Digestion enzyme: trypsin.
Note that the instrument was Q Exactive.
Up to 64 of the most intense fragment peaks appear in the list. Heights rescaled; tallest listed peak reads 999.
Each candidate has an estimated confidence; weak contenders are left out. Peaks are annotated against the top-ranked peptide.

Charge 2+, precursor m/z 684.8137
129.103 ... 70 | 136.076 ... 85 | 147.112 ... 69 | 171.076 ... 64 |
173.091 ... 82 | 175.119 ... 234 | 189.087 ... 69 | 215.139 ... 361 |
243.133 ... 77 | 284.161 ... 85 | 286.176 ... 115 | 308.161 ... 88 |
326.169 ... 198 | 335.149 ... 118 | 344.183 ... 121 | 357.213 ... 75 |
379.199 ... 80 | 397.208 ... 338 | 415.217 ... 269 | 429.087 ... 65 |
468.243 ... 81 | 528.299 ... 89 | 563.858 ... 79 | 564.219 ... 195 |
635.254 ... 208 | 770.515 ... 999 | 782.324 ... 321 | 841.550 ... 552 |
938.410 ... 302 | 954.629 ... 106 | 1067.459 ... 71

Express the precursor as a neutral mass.
1367.613 Da, where the mass equals 2 times (m/z − 1.00728).

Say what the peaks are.
| m/z | ion |
|---|---|
| 171.076 | b2-18 |
| 175.119 | y1 |
| 189.087 | b2 |
| 284.161 | b3-18 |
| 335.149 | y2 |
| 564.219 | y5 |
| 635.254 | y6 |
| 782.324 | y7 |
| 938.410 | y9 |
| 1067.459 | y10 |

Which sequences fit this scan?
1) TSIEGVFAGGDC(cam)R (almost certain, 99%)

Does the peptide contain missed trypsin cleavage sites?
None.

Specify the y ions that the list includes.
y1, y2, y5, y6, y7, y9 and y10.